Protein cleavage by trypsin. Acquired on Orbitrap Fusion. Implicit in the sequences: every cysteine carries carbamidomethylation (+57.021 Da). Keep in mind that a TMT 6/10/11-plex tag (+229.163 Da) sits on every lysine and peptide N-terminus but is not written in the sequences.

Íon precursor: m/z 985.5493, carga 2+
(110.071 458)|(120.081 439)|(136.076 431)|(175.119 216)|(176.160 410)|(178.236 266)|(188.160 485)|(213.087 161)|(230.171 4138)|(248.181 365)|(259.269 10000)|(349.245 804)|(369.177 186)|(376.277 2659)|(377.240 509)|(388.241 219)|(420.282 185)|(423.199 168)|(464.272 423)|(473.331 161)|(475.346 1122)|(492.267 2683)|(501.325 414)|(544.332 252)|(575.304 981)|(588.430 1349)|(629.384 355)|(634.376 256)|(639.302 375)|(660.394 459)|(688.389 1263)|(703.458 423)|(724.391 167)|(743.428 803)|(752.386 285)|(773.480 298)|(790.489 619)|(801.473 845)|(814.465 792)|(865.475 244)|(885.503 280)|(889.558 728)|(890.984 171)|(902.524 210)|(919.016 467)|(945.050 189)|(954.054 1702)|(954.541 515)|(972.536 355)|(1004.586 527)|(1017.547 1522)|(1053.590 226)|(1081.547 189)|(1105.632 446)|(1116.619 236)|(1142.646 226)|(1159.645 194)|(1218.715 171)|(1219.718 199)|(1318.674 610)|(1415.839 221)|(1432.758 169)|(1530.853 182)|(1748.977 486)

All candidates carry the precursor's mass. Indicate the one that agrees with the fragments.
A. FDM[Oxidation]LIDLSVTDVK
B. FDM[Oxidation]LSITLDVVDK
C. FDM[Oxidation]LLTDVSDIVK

Answer: C
b and y ions with a match: 10 for A, 6 for B and 15 for C.

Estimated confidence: firm, 99%
Marked peaks:
imm F: 120.081
whole tag: 230.171
a1: 349.245
y1: 376.277
b1: 377.240
a2: 464.272
y2: 475.346
b2: 492.267
b3-CH4SO: 575.304
y3: 588.430
b3: 639.302
b4-CH4SO: 688.389
y4: 703.458
a4: 724.391
b4: 752.386
y5: 790.489
b5-CH4SO: 801.473
b5: 865.475
y6: 889.558
b6-CH4SO: 902.524
y7: 1004.586
b7-CH4SO: 1017.547
b7: 1081.547
y8: 1105.632
b8-CH4SO: 1116.619
y9: 1218.715
y9 isotope: 1219.718
b10-CH4SO: 1318.674